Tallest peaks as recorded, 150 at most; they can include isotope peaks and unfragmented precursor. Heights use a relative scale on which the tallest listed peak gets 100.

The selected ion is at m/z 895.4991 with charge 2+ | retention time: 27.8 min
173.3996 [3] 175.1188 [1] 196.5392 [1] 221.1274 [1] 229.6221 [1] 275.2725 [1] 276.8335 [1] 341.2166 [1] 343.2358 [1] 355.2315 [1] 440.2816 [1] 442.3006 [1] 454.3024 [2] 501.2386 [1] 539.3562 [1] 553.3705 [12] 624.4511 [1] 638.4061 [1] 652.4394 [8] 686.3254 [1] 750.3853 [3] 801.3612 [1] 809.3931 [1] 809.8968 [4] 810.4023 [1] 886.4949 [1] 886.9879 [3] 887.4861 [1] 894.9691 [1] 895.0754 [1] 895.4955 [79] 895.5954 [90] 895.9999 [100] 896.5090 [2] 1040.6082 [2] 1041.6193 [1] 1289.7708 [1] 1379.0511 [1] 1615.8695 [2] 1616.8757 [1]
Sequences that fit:
#1 LREHVDTLIVIPNDR, 60%
Observed mass: 1788.984 Da
Peaks accounted for:
175.1188,y1
501.2386,y4
750.3853,b6
886.4949,precursor-18^2+
886.9879,precursor-17^2+
887.4861,precursor-17^2+ iso1
895.4955,precursor^2+
895.9999,precursor^2+ iso1
896.5090,precursor^2+ iso2
1040.6082,y9
1041.6193,y9 iso1
1289.7708,b11
1615.8695,b14
1616.8757,b14 iso1

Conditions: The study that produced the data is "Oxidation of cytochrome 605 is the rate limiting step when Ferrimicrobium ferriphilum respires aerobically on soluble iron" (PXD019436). Species sampled: Ferrimicrobium acidiphilum DSM 19497. Digestion protease: trypsin. Spectra were recorded on Orbitrap Fusion using HCD fragmentation.